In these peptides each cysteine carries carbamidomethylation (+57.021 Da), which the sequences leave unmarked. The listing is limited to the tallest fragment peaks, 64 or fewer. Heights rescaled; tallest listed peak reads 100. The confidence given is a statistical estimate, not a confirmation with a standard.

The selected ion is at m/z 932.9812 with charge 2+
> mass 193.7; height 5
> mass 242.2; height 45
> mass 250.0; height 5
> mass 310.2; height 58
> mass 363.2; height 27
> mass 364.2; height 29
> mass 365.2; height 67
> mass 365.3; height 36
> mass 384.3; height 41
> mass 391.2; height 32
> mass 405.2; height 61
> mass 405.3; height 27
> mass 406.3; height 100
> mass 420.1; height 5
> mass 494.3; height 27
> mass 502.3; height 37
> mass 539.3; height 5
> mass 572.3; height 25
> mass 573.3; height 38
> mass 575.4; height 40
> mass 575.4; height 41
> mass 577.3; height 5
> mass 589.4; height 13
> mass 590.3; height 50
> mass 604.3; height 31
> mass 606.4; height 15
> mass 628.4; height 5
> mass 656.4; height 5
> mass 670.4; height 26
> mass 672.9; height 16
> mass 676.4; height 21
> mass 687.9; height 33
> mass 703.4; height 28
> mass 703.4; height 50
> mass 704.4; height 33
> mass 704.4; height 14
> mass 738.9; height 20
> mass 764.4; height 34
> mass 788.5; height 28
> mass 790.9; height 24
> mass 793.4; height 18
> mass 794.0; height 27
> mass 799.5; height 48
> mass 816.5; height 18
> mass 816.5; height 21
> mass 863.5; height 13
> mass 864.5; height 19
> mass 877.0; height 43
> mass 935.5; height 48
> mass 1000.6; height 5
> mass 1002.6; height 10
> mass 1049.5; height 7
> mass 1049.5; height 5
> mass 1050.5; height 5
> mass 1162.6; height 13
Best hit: LQYAQVIWADAIQSMK
Assignment confidence: 0.99
Alternatives: none in contention
Precursor error: -4.0 ppm; Bond coverage: 8 of 15; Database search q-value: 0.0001; Organism: Saccharomyces cerevisiae; Observed mass: 1863.948 Da
Fragment annotation:
> mass 193.7; height 5; label ?
> mass 242.2; height 45; label b_2
> mass 250.0; height 5; label ?
> mass 310.2; height 58; label ?
> mass 363.2; height 27; label ?
> mass 364.2; height 29; label ?
> mass 365.2; height 67; label y_3
> mass 365.3; height 36; label ?
> mass 384.3; height 41; label ?
> mass 391.2; height 32; label ?
> mass 405.2; height 61; label b_3
> mass 405.3; height 27; label ?
> mass 406.3; height 100; label ?
> mass 420.1; height 5; label ?
> mass 494.3; height 27; label ?
> mass 502.3; height 37; label ?
> mass 539.3; height 5; label ?
> mass 572.3; height 25; label ?
> mass 573.3; height 38; label ?
> mass 575.4; height 40; label ?
> mass 575.4; height 41; label ?
> mass 577.3; height 5; label ?
> mass 589.4; height 13; label y_5-NH3
> mass 590.3; height 50; label ?
> mass 604.3; height 31; label b_5
> mass 606.4; height 15; label y_5
> mass 628.4; height 5; label ?
> mass 656.4; height 5; label ?
> mass 670.4; height 26; label ?
> mass 672.9; height 16; label ?
> mass 676.4; height 21; label ?
> mass 687.9; height 33; label ?
> mass 703.4; height 28; label ?
> mass 703.4; height 50; label b_6
> mass 704.4; height 33; label ?
> mass 704.4; height 14; label ?
> mass 738.9; height 20; label ?
> mass 764.4; height 34; label ?
> mass 788.5; height 28; label a_7
> mass 790.9; height 24; label ?
> mass 793.4; height 18; label ?
> mass 794.0; height 27; label ?
> mass 799.5; height 48; label b_7-NH3
> mass 816.5; height 18; label ?
> mass 816.5; height 21; label b_7
> mass 863.5; height 13; label y_8
> mass 864.5; height 19; label ?
> mass 877.0; height 43; label ?
> mass 935.5; height 48; label ?
> mass 1000.6; height 5; label ?
> mass 1002.6; height 10; label b_8
> mass 1049.5; height 7; label y_9
> mass 1049.5; height 5; label ?
> mass 1050.5; height 5; label ?
> mass 1162.6; height 13; label y_10

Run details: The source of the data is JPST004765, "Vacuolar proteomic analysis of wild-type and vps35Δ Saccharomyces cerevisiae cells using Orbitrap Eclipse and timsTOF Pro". Sample origin: Saccharomyces cerevisiae. Recorded for this sample: strain: BY4741; material: isolated vacuoles; genotype: vps35 deletion; time: stationary phase. The digesting enzyme was trypsin. Fragment m/z values are accurate only to about 0.5.